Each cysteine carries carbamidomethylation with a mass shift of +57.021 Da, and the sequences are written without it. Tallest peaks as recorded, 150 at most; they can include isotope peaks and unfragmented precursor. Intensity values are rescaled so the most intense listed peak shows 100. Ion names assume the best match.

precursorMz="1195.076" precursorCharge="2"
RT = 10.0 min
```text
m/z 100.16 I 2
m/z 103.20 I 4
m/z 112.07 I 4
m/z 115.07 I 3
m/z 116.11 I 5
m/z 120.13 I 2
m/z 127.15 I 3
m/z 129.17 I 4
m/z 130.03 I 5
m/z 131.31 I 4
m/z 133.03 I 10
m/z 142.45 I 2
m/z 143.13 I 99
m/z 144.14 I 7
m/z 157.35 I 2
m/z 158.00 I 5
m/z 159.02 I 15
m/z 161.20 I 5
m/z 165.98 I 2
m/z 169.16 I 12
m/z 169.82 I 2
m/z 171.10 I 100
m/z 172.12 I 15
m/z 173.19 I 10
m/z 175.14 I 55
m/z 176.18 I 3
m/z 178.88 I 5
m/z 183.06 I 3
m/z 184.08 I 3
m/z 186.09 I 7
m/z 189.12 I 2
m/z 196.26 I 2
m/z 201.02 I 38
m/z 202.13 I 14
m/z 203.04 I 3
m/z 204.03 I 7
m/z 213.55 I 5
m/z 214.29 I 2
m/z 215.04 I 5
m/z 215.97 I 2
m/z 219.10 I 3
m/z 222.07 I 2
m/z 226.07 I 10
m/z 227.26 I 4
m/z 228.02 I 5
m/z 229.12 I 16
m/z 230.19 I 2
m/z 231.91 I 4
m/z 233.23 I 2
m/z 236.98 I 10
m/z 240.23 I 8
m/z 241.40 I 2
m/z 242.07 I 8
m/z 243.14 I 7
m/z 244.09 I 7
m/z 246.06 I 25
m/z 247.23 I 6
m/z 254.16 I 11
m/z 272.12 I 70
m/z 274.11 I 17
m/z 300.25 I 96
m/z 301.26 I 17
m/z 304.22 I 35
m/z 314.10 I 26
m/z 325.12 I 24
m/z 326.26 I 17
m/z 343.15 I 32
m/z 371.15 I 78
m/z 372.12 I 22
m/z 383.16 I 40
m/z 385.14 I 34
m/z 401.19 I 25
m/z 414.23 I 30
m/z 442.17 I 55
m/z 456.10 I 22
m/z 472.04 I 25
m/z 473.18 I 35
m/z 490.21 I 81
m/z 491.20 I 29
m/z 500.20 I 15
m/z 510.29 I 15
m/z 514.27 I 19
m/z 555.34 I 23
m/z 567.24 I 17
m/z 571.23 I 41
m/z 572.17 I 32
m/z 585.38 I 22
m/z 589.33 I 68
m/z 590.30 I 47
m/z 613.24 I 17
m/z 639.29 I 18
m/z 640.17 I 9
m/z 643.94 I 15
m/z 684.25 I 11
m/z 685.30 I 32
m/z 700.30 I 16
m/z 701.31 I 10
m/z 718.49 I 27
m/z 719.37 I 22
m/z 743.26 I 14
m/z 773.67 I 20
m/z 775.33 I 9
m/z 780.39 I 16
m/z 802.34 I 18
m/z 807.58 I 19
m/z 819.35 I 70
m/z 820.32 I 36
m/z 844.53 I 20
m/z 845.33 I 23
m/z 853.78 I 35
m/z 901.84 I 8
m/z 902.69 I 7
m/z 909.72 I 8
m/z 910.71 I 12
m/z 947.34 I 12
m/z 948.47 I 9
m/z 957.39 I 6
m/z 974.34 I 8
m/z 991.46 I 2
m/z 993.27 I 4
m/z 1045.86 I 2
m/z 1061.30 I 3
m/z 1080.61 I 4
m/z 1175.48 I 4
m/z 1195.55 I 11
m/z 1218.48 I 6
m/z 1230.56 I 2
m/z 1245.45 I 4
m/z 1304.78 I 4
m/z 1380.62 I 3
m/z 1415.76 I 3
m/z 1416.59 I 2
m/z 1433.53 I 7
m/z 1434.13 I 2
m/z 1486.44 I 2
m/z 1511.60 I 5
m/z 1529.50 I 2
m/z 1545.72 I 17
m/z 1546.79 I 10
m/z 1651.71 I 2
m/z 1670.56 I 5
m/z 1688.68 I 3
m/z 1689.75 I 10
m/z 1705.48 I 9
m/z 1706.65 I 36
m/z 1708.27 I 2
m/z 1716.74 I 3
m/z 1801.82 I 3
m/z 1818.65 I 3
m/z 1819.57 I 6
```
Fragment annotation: 143.13 = a2 | 158.00 = y1-NH3 | 159.02 = immonium W | 171.10 = b2 | 175.14 = y1 | 272.12 = a3 | 300.25 = b3 | 304.22 = y2 | 343.15 = a4 | 371.15 = b4 | 372.12 = b4 13C | 414.23 = a5 | 442.17 = b5 | 473.18 = y3-NH3 | 490.21 = y3 | 491.20 = y3 13C | 571.23 = b6 | 589.33 = y4 | 684.25 = b7 | 700.30 = y5-H2O | 802.34 = y6-NH3 | 819.35 = y6 | 820.32 = y6 13C | 844.53 = y13-H2O 2+ or b8 | 853.78 = y13 2+ | 947.34 = y7 | 948.47 = y7 13C | 957.39 = b9 | 1175.48 = y9 | 1545.72 = y12 | 1546.79 = y12 13C | 1688.68 = y13-NH3 | 1801.82 = y14-NH3
Proposed peptides:
  AVEAAELCLEQNNKTEVWER (confidence 0.99)
Chemical formula: C101H161N29O36S
Matched intensity: 50%
Measured neutral mass: 2388.137 Da
Residues the ladder does not order: A1-V2, E10-Q11, T15-E16

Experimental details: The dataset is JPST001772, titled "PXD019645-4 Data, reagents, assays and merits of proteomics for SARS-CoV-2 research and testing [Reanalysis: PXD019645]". Spectral libraries for DIA and PRM assays of viral proteins were also generated. Proteolysis was carried out with trypsin. Acquisition was done on Orbitrap Fusion Lumos. Fragments were measured at unit resolution, so match them within 0.5 m/z.